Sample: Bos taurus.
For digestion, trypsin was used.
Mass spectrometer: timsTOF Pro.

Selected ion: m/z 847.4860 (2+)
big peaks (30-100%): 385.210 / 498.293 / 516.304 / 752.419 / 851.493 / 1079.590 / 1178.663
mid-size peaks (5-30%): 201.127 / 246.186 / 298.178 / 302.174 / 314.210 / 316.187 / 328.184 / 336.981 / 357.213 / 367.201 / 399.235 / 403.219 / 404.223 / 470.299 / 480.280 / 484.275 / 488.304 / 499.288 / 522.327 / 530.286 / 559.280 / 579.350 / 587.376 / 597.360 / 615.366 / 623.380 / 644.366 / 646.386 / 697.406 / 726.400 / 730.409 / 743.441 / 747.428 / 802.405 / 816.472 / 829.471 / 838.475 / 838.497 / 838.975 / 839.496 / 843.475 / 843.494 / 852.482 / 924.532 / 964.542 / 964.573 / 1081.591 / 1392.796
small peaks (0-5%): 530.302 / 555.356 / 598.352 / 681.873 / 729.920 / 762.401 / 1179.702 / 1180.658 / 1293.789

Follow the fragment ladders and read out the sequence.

Since the precursor at m/z 847.4860 has charge 2+, its neutral mass is 1692.957 Da.

The y-ion series, read from the C-terminus, with a start of 19.018 (water plus a proton):
y2 246.186: +227.168 = a gap that may be K + V (this step gives no order)
y4 522.327: +276.141 = a gap that may be L/I + Y (this step gives no order)
y5 623.380: +101.053 = T
y6 752.419: +129.039 = E
y7 851.493: +99.074 = V
y8 964.573: +113.080 = L/I
y9 1079.590: +115.017 = a gap consistent with D
y10 1178.663: +99.073 = V
y12 1392.796: +214.133 = a gap that may be L/I + T (this step gives no order)
Subtract the last y ion from the whole peptide (MH+): 301.17 = a gap (residues unknown)

From a start of one proton (1.007), the b ions read from the N-terminal end:
b2 201.127: +200.120 = a gap that may be L/I + S, or T + V (this step gives no order)
b3 302.174: +101.047 = T
b4 403.219: +101.045 = T
b5 516.304: +113.085 = L/I
b6 615.366: +99.062 = V
b7 730.409: +115.043 = a gap consistent with D
b8 843.475: +113.066 = L/I

So far the sequence reads (200.120 Da)TTLV(115.043 Da)LVET(276.141 Da)(227.168 Da), with masses in place of the unread parts. I and L are not distinguished.

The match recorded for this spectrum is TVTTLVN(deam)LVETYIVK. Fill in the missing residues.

TV weighs 200.116, for the gap of 200.120.
N(deam) weighs 115.027, for the gap of 115.043.
YI weighs 276.147, for the gap of 276.141.
VK weighs 227.163, for the gap of 227.168.
Its calculated mass is 1692.955 Da, and the precursor gives 1692.957.

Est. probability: 99%
Identified fragments: 246.19: y2; 522.33: y4; 623.38: y5; 752.42: y6; 851.49: y7; 964.57: y8; 1079.59: y9; 1178.66: y10; 646.39: y11++; 1392.80: y12; 747.43: y13++; 201.13: b2; 302.17: b3; 403.22: b4; 516.30: b5; 615.37: b6; 730.41: b7; 843.48: b8; 385.21: b4-H2O; 498.29: b5-H2O; 597.36: b6-H2O; 924.53: b9-H2O; 587.38: a6; 838.48: prec-H2O++; 838.98: prec-NH3++; 298.18: internal TTL-H2O; 314.21: internal TLV; 316.19: internal TTL